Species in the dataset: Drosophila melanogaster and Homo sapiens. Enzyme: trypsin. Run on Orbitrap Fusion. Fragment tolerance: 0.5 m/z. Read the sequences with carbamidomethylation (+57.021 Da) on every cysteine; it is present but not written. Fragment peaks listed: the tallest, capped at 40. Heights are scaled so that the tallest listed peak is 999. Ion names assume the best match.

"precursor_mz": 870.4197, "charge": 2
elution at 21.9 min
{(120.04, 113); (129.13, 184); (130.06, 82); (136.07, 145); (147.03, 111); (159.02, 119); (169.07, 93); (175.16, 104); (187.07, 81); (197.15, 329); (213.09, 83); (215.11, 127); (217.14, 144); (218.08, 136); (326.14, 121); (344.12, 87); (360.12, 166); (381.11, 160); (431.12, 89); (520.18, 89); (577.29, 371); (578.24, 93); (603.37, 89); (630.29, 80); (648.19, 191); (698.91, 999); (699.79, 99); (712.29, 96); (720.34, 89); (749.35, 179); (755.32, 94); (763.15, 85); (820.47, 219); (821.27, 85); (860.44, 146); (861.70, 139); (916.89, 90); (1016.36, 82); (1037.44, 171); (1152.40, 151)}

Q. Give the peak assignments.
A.
ion	m/z
y1	147.03
y2	218.08
y3	381.11
y5	577.29
y6	648.19
y7	749.35
y9	1037.44
y10	1152.40
y12++	698.91
b2	215.11
b3	344.12
y1-H2O	129.13
y6-H2O	630.29
y8-NH3	860.44
b2-H2O	197.15
b3-H2O	326.14
a2	187.07
F immonium	120.04
Y immonium	136.07
y5 isotope	578.24

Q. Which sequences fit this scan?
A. ITEPFDCQTAPVYAK, high

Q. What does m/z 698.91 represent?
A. The identity of the m/z 698.91 peak is y12++: the last 12 residues (PFDCQTAPVYAK), charge 2+.

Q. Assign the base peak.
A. The ion at m/z 698.91 is y12++, corresponding to the last 12 residues (PFDCQTAPVYAK), charge 2+.

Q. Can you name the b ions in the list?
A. b2 and b3.